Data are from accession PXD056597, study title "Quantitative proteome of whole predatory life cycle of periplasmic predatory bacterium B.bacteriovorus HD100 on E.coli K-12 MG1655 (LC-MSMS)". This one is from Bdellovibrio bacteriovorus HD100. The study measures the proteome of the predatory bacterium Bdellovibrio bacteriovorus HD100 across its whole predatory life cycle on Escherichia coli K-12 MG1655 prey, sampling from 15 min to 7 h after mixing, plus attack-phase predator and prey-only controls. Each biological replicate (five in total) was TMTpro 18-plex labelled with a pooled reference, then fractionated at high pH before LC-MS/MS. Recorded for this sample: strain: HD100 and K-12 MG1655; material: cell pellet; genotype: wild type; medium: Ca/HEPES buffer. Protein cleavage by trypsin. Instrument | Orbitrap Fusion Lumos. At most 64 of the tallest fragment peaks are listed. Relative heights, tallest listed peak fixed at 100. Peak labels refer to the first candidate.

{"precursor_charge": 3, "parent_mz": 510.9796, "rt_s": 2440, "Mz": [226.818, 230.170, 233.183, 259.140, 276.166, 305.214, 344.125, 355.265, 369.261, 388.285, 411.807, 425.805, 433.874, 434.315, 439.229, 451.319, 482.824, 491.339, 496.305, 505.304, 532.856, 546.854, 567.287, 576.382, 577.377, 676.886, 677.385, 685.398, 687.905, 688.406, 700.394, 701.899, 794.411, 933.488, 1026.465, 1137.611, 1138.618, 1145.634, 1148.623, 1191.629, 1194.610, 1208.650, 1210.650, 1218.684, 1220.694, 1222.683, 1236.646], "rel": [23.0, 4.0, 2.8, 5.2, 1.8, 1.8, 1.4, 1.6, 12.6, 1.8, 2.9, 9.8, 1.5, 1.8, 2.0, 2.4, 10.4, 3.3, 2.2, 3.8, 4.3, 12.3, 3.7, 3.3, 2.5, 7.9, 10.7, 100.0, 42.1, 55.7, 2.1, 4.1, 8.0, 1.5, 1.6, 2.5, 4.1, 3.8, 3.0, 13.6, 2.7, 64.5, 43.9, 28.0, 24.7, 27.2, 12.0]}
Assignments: y2 276.166; y3 439.229; y4 567.287; y6 794.411; b1 2+ 369.261; b2 2+ 425.805; b3 2+ 482.824; b4 2+ 546.854; y2-NH3 259.140; precursor-NH3 3+ 505.304; tag ion 305.214
Best candidate: (tmtpro)-K(tmtpro)INQYTR (good)
Modified residues: a TMTpro tag on the N-terminus and a TMTpro tag on K1 | Elemental formula: C56[13C]14H117N15[15N]4O18 | Theoretical neutral mass: 1529.9175 Da | Mass error: -0.3 ppm | Matched intensity: 12% | Bonds covered: 5 of 6 | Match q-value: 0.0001 | Source protein: Protein translocase subunit SecY (secY, Q6MJ32)